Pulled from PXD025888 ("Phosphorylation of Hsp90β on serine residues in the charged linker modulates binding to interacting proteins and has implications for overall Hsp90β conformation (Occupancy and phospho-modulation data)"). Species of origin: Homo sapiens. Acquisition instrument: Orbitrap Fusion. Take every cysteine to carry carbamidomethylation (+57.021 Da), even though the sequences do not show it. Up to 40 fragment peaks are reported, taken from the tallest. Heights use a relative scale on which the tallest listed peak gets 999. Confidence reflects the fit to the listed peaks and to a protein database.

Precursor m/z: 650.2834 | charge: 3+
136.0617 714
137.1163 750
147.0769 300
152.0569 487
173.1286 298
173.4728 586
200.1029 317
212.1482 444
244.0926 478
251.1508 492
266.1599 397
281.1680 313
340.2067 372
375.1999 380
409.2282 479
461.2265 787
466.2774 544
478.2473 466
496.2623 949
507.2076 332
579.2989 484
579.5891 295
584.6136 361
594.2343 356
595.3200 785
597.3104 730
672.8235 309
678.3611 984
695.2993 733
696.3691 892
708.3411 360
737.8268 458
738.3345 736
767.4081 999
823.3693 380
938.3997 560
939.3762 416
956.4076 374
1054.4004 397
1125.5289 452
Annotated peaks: b7 = 767.4081 | b6-H2O = 678.3611 | y5-H3PO4 = 496.2623 | b6 = 696.3691 | b5 = 595.3200 | y1-H2O = 137.1163 | y6 = 695.2993 | y6-H3PO4 = 597.3104 | b4 = 466.2774 | y4-H3PO4 = 409.2282 | internal QD = 244.0926 | b10 = 1125.5289 | y2 = 212.1482 | y8 = 939.3762 | y9 = 1054.4004 | b2 = 266.1599 | b7-H2O^2+ = 375.1999 | y9-H3PO4 = 956.4076 | y3 = 340.2067 | y5 = 594.2343 | y4 = 507.2076 | internal AQ = 200.1029
Possible peptides:
* K[Label:13C(6)15N(2)]ETVETAQDDETSS[Phospho]QGK[Label:13C(6)15N(2)] [98%]
PTMs: a heavy SILAC label on K1, phosphorylation on S14 and a heavy SILAC label on K17
Molecular formula: C61[13C]12H122N17[15N]4O38P
Monoisotopic mass: 1947.8281 Da
Protein: Dedicator of cytokinesis protein 11 (DOCK11, Q5JSL3)
Protein's organism: Homo sapiens